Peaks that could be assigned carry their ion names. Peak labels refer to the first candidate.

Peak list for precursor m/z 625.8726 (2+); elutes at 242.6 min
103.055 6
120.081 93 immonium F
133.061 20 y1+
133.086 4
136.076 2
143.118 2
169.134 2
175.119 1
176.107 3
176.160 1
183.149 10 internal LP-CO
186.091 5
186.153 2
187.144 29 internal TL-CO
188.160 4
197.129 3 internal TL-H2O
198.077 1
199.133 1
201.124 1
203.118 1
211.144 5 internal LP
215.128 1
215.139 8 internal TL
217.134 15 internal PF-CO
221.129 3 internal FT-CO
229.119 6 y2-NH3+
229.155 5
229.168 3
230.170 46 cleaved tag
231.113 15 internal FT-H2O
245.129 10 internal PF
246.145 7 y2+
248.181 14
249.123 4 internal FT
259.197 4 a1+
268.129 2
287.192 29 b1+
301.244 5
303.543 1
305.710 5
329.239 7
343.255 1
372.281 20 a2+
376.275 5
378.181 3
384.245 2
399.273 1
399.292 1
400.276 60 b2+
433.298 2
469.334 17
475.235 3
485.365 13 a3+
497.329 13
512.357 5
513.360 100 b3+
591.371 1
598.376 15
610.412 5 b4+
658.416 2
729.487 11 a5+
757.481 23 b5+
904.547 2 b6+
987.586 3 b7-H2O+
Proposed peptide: (+229.16)-GLLPFFTLN
Chance of being right: 99%
Chemical formula: C59[13C]4H96N11[15N]O14 | Matched intensity: 78% | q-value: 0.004 | Precursor neutral mass: 1249.731 Da | Peptide ends: one end was not made by the enzyme

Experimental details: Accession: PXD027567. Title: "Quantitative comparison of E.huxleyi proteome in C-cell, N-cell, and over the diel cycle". The sample was taken from Emiliania huxleyi. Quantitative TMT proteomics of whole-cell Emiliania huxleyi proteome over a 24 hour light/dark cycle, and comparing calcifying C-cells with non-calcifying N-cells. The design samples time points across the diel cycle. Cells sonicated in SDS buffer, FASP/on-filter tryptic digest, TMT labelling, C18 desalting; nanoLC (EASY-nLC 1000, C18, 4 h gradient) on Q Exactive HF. Proteins were digested with trypsin. The instrument was Q Exactive HF, and the fragmentation method was HCD.